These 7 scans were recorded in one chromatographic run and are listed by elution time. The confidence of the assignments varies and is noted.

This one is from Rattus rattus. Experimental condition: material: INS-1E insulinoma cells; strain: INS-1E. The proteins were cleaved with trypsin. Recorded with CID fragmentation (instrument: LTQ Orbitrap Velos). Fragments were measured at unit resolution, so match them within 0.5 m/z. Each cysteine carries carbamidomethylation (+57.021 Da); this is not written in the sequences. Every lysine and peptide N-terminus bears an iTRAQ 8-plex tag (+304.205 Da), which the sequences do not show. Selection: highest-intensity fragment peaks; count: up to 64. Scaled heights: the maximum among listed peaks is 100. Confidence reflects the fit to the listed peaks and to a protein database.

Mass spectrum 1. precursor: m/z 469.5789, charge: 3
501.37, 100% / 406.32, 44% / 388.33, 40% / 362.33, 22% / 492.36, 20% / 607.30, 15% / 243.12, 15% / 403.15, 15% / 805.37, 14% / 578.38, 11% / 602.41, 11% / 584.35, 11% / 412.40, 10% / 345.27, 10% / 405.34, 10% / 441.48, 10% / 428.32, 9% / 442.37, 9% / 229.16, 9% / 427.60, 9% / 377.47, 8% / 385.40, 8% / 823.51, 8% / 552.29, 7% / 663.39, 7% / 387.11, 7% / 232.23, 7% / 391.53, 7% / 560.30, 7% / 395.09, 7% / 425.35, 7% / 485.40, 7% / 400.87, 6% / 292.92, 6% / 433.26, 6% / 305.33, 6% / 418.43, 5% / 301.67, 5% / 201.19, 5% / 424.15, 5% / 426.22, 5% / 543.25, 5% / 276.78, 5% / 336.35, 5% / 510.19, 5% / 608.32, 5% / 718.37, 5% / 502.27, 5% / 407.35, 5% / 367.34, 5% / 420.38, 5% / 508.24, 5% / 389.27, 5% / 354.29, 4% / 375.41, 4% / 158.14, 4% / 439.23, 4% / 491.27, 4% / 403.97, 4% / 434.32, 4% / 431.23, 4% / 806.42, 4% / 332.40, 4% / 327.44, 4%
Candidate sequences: unknown

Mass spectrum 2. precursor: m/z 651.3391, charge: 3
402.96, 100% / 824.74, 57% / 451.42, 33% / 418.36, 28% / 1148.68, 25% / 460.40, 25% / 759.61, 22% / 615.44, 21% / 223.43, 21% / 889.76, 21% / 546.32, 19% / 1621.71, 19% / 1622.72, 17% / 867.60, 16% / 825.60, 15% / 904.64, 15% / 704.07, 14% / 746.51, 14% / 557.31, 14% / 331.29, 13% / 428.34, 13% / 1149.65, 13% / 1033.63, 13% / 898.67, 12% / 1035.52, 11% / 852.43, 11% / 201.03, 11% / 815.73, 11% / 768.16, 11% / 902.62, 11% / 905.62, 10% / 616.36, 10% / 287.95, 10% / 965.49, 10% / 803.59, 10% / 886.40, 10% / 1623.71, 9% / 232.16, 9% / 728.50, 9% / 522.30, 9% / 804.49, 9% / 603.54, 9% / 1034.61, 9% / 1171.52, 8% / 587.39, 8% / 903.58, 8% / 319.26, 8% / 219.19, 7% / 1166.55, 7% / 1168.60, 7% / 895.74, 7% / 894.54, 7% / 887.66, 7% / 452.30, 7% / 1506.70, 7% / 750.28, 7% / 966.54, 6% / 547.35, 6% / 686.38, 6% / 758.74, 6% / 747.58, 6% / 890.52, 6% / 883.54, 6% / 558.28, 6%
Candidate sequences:
1. LQSIGTEN(+0.98)TEENRR (0.98)
Backbone bonds with an ion: 11 of 13
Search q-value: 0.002
Matched peaks: 223.43: y3++ | 287.95: y4++ | 331.29: y2+ | 402.96: y10+++ or y6++ | 418.36: b1+ | 428.34: y3-NH3+ | 451.42: y7-H2O++ | 460.40: y7++ | 546.32: b2+ | 547.35: b2+ isotope | 557.31: y4-NH3+ | 558.28: y4-NH3+ isotope | 615.44: b3-H2O+ | 616.36: b3-H2O+ isotope | 686.38: y5-NH3+ | 704.07: y12++ | 728.50: b4-H2O+ | 746.51: b4+ | 747.58: b4+ isotope | 768.16: y13++ | 803.59: b5+ | 804.49: y6+ | 887.66: b6-NH3+ | 889.76: b13++ | 904.64: b6+ | 905.62: b6+ isotope | 1033.63: b7+ | 1034.61: b7+ isotope | 1148.68: b8+ | 1621.71: b12+ | 1622.72: b12+ isotope

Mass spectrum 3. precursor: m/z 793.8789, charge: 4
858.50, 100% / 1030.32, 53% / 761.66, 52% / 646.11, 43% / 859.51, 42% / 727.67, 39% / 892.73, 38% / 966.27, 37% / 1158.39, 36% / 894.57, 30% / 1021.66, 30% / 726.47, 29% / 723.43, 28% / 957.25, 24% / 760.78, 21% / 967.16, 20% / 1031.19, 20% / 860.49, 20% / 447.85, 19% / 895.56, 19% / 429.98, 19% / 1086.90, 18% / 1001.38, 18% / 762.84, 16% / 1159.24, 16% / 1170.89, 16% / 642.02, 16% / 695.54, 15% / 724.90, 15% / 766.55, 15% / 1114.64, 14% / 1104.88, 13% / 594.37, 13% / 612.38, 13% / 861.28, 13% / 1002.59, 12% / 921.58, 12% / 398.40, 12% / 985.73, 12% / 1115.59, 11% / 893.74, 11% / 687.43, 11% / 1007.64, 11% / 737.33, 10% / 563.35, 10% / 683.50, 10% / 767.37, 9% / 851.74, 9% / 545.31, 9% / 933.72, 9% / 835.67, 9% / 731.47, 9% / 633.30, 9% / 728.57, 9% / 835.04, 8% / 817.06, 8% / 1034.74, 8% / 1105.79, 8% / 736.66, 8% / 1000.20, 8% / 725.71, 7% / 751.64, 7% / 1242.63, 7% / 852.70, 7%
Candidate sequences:
1. NGSYCVLQM(+31.99)DQSYKPDENEVR (0.85)
2. something unlisted (0.15)
Backbone bonds with an ion: 9 of 20
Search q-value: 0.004
Matched peaks: 429.98: y7++ | 545.31: b3-H2O+ | 563.35: b3+ | 646.11: y8++ or y5+ | 726.47: b4+ | 727.67: y9++ | 761.66: y6+ | 762.84: y6+ isotope | 817.06: b11++ | 835.04: y11++ | 858.50: y7+ | 859.51: y7+ isotope | 892.73: y12++ | 985.73: b6+ | 1158.39: b14++

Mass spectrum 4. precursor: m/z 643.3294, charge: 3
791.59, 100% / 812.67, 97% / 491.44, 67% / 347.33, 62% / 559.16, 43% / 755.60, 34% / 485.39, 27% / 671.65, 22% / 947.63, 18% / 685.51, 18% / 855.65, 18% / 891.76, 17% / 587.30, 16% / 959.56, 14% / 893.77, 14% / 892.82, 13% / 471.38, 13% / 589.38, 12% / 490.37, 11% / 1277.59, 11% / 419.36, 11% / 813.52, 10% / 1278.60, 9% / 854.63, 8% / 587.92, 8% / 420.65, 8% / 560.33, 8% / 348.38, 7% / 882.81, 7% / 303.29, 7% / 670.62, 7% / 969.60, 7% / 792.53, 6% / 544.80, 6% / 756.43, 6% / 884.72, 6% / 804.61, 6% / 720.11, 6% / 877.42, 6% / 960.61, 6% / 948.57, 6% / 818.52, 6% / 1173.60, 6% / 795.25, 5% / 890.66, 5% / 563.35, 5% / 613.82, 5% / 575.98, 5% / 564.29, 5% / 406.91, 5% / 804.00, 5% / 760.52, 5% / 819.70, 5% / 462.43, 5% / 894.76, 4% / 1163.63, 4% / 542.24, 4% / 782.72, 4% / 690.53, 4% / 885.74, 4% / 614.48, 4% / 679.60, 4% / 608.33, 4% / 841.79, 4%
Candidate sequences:
1. NAVTQEFGPVPDTAR with a sodium ion in place of a proton (+21.982 Da); the site is not settled (0.90)
Matched peaks: 347.33: y3+ | 406.91: y8++ | 419.36: b1+ | 471.38: y9-H2O++ | 485.39: b6++ | 490.37: b2+ | 559.16: b7++ or y5+ | 587.30: b8++ | 589.38: b3+ | 670.62: y12++ | 685.51: b10++ | 690.53: b4+ | 720.11: y13++ | 755.60: y14++ or y7+ | 791.59: b12++ | 812.67: y8+ | 813.52: y8+ isotope | 818.52: b5+ | 959.56: y9+ | 960.61: y9+ isotope | 969.60: b6+ | 1173.60: b8+

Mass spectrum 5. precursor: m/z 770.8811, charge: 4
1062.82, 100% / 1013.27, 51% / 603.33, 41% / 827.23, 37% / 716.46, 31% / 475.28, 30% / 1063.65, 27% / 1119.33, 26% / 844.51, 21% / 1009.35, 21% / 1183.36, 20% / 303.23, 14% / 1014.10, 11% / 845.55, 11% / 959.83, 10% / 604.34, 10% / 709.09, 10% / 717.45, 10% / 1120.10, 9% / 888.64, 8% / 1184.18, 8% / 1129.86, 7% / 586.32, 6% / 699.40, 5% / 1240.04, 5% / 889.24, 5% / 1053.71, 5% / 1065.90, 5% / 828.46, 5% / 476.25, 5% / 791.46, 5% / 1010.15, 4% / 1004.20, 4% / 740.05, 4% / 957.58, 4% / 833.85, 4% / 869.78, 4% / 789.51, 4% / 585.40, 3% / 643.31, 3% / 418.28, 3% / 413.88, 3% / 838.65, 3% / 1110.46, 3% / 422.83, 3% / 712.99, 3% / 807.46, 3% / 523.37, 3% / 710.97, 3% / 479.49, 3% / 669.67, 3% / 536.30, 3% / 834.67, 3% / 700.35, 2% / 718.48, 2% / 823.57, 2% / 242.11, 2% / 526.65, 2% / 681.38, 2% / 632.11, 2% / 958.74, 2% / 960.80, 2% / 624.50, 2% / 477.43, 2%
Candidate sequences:
1. FACNGTVIEHP(+15.99)EYGEVIQLQGDQR (0.60)
2. FACNGTVIEH(+15.99)PEYGEVIQLQGDQR (0.10)
3. something unlisted (0.30)
Matched peaks (best match): 303.23: y2+ | 418.28: y3+ | 422.83: y7++ | 475.28: y4+ | 476.25: y4+ isotope | 523.37: b2+ | 585.40: y5-H2O+ | 586.32: y5-NH3+ | 603.33: y5+ | 604.34: y5+ isotope | 699.40: y6-NH3+ | 700.35: y6-NH3+ isotope | 716.46: y6+ | 838.65: b12++ | 844.51: y7+ | 845.55: y7+ isotope | 1013.27: b15++ | 1062.82: b16++ | 1119.33: b17++ | 1183.36: b18++

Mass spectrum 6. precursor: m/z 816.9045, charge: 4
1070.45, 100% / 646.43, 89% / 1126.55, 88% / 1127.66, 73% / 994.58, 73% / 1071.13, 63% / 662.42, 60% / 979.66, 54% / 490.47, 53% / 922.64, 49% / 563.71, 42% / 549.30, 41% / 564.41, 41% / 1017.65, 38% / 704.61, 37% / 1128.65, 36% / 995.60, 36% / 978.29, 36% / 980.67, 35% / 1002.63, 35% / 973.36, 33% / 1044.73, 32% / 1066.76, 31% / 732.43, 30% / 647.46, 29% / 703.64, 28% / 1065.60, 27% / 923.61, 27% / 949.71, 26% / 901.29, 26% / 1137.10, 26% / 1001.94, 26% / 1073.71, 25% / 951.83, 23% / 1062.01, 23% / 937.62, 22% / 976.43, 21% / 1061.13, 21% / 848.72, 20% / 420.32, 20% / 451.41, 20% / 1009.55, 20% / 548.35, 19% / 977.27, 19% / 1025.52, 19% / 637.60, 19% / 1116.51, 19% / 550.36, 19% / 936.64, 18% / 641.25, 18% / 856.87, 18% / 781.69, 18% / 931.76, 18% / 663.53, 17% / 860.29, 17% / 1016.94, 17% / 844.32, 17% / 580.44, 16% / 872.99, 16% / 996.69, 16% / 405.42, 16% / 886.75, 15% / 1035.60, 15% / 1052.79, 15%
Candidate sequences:
1. GQGVYLGM(+15.99)P(+15.99)GCLPAYDALAGQFIEASSR (0.30)
2. something unlisted (0.70)
Matched peaks: 405.42: y7++ or b5++ | 420.32: y4+ | 490.47: b2+ or b7++ | 549.30: y5+ | 550.36: y5+ isotope | 646.43: b4+ | 647.46: b4+ isotope | 662.42: y6+ | 663.53: y6+ isotope | 848.72: y16++ | 922.64: b6+ | 923.61: b6+ isotope | 937.62: y8+ | 979.66: b7+ | 980.67: b7+ isotope | 994.58: y9+ | 995.60: y9+ isotope | 1065.60: y10+ | 1070.45: y20++ | 1126.55: b8+ | 1127.66: b8+ isotope

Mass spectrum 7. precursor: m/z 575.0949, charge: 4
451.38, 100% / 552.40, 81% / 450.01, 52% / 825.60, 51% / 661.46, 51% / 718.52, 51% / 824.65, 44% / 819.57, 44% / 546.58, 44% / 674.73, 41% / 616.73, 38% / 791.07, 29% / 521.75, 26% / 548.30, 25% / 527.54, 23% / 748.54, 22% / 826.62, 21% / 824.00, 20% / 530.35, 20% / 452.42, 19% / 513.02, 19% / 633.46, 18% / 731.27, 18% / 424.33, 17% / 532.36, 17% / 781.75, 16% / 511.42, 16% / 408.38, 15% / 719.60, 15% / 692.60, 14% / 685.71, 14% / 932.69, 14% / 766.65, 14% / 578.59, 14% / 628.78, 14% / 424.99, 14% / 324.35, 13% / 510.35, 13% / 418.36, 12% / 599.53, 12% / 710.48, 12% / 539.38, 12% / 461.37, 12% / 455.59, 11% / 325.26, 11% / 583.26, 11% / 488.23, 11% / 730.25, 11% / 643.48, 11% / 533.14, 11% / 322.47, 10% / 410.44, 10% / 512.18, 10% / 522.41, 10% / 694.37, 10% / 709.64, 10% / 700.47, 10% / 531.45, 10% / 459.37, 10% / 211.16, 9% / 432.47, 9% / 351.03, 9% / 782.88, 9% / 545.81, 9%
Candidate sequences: unidentified